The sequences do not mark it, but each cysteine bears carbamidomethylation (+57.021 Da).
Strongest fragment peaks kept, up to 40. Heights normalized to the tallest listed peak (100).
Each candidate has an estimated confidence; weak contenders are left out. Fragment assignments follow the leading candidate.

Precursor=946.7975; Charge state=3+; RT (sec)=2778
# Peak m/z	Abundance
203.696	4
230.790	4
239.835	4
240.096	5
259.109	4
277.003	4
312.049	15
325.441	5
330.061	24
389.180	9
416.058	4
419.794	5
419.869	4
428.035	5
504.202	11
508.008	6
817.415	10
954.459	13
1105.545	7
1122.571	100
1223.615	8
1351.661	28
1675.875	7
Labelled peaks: 817.415 = y7, 954.459 = y8 +H, 1122.571 = y10 +PA, 1223.615 = y11 +T, 1351.661 = y12 +Q, 1105.545 = y10-17, 389.180 = int. QPY
Plausible peptides:
#1 QTASNQQPYQDLLQTPAHTNTTQPR, uncertain, 60%
Neutral mass: 2837.371 Da

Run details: Enzyme: trypsin.